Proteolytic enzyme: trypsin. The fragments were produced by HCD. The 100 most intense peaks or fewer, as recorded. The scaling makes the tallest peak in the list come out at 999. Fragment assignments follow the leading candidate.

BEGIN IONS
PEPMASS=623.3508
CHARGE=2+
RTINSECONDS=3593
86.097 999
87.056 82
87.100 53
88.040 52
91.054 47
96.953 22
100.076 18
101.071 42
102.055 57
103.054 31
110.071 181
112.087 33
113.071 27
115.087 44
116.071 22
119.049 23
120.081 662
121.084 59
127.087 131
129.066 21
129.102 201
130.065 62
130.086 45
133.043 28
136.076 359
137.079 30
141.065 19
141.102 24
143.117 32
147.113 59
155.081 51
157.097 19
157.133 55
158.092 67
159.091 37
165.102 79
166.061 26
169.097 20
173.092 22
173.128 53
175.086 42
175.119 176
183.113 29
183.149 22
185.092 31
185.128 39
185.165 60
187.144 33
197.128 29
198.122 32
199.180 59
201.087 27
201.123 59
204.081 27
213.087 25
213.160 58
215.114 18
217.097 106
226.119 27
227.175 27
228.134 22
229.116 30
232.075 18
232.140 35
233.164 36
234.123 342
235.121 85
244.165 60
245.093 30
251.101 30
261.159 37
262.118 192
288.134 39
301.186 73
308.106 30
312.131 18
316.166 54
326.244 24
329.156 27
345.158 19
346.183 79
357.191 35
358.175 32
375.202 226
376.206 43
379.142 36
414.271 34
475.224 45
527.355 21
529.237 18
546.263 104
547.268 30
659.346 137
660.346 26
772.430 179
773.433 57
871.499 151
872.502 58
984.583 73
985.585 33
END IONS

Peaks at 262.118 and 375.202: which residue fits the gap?
The two peaks differ by 113.084; this matches leucine or isoleucine (L/I), residue mass 113.084.

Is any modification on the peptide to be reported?
None to report.

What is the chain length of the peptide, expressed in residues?
It has 11 residues.

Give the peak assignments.
86.10 imm(L/I) | 87.06 a1 | 87.10 imm(L/I)+i | 102.06 imm(E) | 112.09 imm(R-NH3) | 120.08 imm(F) | 121.08 imm(F)+i | 157.13 int(LA-CO) | 158.09 y1-NH3 | 173.09 int(AE-CO) | 175.12 y1 | 185.13 int(LA) | 185.17 int(LV-CO) | 199.18 int(LL-CO) | 201.09 int(AE) | 213.16 int(LV) | 215.11 y2-NH3 | 227.18 int(LL) | 232.14 y2 | 233.16 int(FL-CO) | 234.12 a2 | 245.09 b2-NH3 | 261.16 int(FL) | 262.12 b2 | 326.24 int(LVL) | 329.16 y3-NH3 | 346.18 y3 | 357.19 b3-H2O | 358.18 b3-NH3 | 375.20 b3 | 376.21 b3+i | 475.22 y4 | 529.24 y5-NH3 | 546.26 y5 | 547.27 y5+i | 659.35 y6 | 660.35 y6+i | 772.43 y7 | 773.43 y7+i | 871.50 y8 | 872.50 y8+i | 984.58 y9 | 985.59 y9+i

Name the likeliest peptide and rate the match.
NFLVLLAENGR [near certain]

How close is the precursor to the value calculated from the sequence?
Calculated m/z: 623.3511; error: -0.5 ppm.

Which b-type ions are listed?
b2 and b3.

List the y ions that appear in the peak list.
y1, y2, y3, y4, y5, y6, y7, y8 and y9.

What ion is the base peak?
Identity of m/z 86.097: imm(L/I) - the immonium ion of leucine or isoleucine.